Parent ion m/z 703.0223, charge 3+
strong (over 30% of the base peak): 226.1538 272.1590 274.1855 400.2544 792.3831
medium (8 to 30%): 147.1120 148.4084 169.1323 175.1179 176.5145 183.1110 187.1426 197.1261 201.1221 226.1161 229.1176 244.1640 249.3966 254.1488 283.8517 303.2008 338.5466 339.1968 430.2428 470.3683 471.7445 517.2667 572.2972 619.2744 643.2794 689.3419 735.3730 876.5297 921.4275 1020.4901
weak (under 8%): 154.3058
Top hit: VTIDKDNSTIVEGYGDPK[+27.9949]K - strong, 90%
Formula: C91H147N23O34; Calculated monoisotopic mass: 2106.0481 Da; Precursor error: -1.4 ppm; Intensity explained: 48%; Backbone bonds with an ion: 9 of 18; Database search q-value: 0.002; Source protein: Chaperonin GroEL (groEL, A0A0K2G9S5); Residues: 322-340; Taxon: Nitrospira moscoviensis
Explained peaks: y1 147.1120, y2 303.2008, y3 400.2544, y5 572.2972, y6 735.3730, y7 792.3831, y8 921.4275, y9 1020.4901, b2 201.1221, b2-H2O 183.1110, int PK[+27.9949]-CO 226.1538, int ID 229.1176, int PK[+27.9949] 254.1488

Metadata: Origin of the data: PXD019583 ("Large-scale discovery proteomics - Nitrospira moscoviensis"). The sample comes from Nitrospira moscoviensis. Sample conditions: run type: fraction series; strain: M-1; genome: NZ_CP011801.1; material: cells; medium: NOB mineral salts medium with nitrite; setting: membrane bioreactor, steady state; extract: soluble protein fraction, high pH reversed-phase fractionated; fraction: high pH fraction 3. Proteins were subjected to digestion with trypsin. Acquisition was done on Q Exactive.